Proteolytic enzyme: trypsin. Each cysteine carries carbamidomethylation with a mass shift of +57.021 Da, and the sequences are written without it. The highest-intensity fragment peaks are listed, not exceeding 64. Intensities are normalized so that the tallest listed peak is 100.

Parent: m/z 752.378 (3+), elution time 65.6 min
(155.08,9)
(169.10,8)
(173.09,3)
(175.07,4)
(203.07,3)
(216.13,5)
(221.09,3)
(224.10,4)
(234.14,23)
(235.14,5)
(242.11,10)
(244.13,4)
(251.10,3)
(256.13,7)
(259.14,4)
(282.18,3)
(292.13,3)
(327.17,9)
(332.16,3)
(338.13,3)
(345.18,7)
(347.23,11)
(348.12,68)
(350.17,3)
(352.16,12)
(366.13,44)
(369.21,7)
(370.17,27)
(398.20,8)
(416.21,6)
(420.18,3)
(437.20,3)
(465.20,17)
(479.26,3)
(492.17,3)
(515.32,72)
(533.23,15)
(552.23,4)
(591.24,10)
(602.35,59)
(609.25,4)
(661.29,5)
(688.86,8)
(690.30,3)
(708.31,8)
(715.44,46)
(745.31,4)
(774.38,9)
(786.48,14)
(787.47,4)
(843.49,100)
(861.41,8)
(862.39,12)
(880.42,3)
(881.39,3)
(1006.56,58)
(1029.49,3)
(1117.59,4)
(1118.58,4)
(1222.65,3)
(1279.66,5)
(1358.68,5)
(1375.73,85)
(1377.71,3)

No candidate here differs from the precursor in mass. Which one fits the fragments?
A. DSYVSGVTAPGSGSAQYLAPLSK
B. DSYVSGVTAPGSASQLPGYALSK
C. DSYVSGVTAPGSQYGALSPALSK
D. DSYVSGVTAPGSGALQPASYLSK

C, DSYVSGVTAPGSQYGALSPALSK. The counts of b and y ions that match are 11 for A, 10 for B, 16 for C and 11 for D.

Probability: 0.99
Peak identities: 843.49 -> y9, 1375.73 -> y14, 515.32 -> y5, 348.12 -> b3-H2O, 602.35 -> y6, 1006.56 -> y10, 715.44 -> y7, 366.13 -> b3, 370.17 -> int(PGSQ), 234.14 -> y2, 465.20 -> b4, 533.23 -> int(PGSQY), 786.48 -> y8, 862.39 -> b9-H2O, 347.23 -> y3, 591.24 -> b6-H2O, 242.11 -> int(PGS), 155.08 -> int(PG), 327.17 -> int(TAPG), 169.10 -> int(AP), 708.31 -> b7, 345.18 -> int(SGVT), 256.13 -> int(SPA), 369.21 -> int(VTAP), 1358.68 -> y14-NH3, 216.13 -> y2-H2O, 609.25 -> b6, 1117.59 -> y11-NH3, 552.23 -> b5, 175.07 -> a2, 224.10 -> int(PGS-H2O), 244.13 -> int(VSG), 338.13 -> a3, 203.07 -> b2, 350.17 -> int(SYV), 437.20 -> a4, 221.09 -> int(YG), 690.30 -> b7-H2O, 880.42 -> b9, 173.09 -> int(TA), 332.16 -> int(SYV-H2O), 292.13 -> int(QY), 282.18 -> int(PAL), 251.10 -> int(SY)